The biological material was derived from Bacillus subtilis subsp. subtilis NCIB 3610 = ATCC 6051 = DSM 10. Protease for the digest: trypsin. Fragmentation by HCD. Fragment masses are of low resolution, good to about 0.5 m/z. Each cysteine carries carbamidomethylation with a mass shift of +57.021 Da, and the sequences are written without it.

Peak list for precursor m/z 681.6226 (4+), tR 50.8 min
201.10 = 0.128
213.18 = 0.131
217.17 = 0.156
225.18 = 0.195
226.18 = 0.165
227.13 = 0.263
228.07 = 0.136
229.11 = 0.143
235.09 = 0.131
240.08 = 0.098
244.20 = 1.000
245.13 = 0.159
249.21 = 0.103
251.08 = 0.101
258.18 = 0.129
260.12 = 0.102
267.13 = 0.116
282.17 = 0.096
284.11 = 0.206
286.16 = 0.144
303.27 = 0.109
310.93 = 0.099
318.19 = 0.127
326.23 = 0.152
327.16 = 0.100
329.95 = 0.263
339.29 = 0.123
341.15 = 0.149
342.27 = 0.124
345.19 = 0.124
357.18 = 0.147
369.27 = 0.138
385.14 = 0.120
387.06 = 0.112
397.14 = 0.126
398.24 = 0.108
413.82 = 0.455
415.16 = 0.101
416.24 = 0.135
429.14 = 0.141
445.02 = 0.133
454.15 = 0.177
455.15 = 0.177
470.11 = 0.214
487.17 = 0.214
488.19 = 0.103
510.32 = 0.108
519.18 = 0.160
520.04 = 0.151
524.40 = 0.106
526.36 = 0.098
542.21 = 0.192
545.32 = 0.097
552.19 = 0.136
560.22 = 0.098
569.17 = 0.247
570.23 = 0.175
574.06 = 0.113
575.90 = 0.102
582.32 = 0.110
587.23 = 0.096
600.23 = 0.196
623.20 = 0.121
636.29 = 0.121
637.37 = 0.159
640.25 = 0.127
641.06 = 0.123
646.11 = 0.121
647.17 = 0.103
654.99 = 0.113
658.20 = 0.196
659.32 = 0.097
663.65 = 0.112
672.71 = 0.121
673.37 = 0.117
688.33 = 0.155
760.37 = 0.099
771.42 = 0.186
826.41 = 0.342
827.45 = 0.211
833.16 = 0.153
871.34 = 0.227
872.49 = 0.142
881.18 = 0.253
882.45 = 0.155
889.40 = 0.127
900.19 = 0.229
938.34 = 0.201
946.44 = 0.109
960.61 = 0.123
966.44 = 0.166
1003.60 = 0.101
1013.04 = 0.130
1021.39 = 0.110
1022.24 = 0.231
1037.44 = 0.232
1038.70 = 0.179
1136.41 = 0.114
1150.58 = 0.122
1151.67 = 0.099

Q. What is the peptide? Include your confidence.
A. SEIVISAVKPEQYPEGGLPEIALAGR
Probability correct: 99%
Competing matches: none

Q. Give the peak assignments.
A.
* 244.20 = y5++
* 413.82 = y8++
* 416.24 = y4+
* 429.14 = b4+
* 487.17 = y5+
* 542.21 = b5+
* 582.32 = y6-H2O+
* 600.23 = y6+
* 640.25 = y13++
* 771.42 = b14++
* 826.41 = y8+
* 827.45 = y8+ 13C

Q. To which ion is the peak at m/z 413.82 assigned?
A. Peak at m/z 413.82, assigned y8++: the last 8 residues (PEIALAGR), charge 2+.

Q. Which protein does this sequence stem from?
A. Probable GTP-binding protein EngB (engB, P38424), residues 6 to 31.